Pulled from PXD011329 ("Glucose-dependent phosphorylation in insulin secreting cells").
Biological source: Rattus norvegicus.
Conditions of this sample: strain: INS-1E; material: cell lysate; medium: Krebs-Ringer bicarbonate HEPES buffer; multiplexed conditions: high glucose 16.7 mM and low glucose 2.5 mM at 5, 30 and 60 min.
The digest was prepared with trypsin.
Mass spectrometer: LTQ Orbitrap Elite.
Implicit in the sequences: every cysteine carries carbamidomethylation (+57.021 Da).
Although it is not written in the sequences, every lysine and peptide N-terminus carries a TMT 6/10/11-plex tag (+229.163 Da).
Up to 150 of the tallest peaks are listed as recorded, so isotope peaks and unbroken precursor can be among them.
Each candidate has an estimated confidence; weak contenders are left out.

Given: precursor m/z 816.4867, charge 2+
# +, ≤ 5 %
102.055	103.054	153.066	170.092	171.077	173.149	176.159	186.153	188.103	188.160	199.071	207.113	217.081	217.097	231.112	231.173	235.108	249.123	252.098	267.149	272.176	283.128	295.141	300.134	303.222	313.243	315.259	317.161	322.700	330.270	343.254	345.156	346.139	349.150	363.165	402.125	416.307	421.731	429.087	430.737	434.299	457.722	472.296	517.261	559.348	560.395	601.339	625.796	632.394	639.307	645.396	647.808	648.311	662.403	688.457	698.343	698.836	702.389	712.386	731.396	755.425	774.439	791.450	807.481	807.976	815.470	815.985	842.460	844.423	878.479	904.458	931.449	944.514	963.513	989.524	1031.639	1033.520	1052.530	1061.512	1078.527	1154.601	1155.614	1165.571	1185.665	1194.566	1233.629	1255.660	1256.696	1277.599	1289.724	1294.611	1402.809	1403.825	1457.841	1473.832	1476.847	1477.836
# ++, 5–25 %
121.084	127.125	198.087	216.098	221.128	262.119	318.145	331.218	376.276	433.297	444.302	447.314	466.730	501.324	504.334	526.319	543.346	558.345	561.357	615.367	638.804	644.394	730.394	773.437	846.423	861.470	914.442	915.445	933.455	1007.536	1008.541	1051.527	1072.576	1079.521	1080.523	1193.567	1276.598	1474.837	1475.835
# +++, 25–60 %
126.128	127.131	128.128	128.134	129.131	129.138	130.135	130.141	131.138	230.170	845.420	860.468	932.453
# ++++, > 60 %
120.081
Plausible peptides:
  LEETLEQLAK (confidence 90%)
Calculated monoisotopic mass: 1630.9547 Da
Share of listed intensity explained: 35%
Observed mass: 1630.959 Da
Peak annotations: {"376.28": "y1+", "447.31": "y2+", "560.40": "y3+", "688.46": "y4+", "1031.64": "y7+", "1289.72": "y9+", "343.25": "b1+", "472.30": "b2+", "601.34": "b3+", "702.39": "b4+", "944.51": "b6+", "1072.58": "b7+", "1185.67": "b8+", "1256.70": "b9+", "315.26": "a1+", "444.30": "a2+", "807.48": "precursor-H2O++", "102.06": "immonium E", "230.17": "cleaved tag", "126.13": "tag reporter", "127.13": "tag reporter", "127.13": "tag reporter", "128.13": "tag reporter", "128.13": "tag reporter", "129.13": "tag reporter", "129.14": "tag reporter", "130.14": "tag reporter", "130.14": "tag reporter", "131.14": "tag reporter", "231.17": "cleaved tag M+1", "807.98": "precursor-H2O++ M+1"}